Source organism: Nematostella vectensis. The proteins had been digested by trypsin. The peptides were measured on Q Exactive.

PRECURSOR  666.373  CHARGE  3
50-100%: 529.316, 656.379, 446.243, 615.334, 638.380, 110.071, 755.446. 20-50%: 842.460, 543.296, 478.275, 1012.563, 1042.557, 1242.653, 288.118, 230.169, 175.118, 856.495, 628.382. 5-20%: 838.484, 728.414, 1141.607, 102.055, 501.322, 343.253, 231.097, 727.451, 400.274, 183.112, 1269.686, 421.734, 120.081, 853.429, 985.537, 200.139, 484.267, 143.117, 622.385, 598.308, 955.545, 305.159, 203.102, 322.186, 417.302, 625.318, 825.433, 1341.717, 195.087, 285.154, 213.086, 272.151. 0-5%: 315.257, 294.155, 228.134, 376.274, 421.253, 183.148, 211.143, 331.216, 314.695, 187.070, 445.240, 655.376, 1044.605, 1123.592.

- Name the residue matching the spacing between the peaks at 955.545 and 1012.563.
  The two peaks differ by 57.018; this matches glycine (G), residue mass 57.021.

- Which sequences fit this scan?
  (+229.16)-TDPLVTEGINIHGVFR (99%)

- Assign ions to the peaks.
  E immonium	102.06
H immonium	110.07
F immonium	120.08
y1	175.12
internal PL-CO	183.15
internal EG	187.07
internal HG	195.09
internal IN-CO	200.14
internal TE-CO	203.10
internal PL	211.14
internal DP	213.09
internal IN	228.13
intact tag	230.17
internal TE	231.10
internal GIN	285.15
internal TEG	288.12
internal HGV	294.16
y2-NH3	305.16
y2	322.19
b1	331.22
y3	421.25
y7(2+)	421.73
b2	446.24
y4	478.28
b3	543.30
y5-NH3	598.31
y5	615.33
a4	628.38
b4	656.38
a5	727.45
y6	728.41
b5	755.45
y7-NH3	825.43
b6-H2O	838.48
y7	842.46
b6	856.50
y8	955.55
b7	985.54
y9	1012.56
b8	1042.56
y10-H2O	1123.59
y10	1141.61
y11	1242.65
b10	1269.69
y12	1341.72

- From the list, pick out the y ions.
  y1, y2, y3, y4, y5, y6, y7, y8, y9, y10, y11 and y12.

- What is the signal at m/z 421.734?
  m/z 421.734 represents y7(2+), namely the last 7 residues (NIHGVFR), charge 2+.

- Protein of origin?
  Glycosylphosphatidylinositol anchor attachment 1 protein (NEMVEDRAFT_v1g524, A7T223), residues 92 to 107.

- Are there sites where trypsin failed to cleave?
  Missed cleavages: none.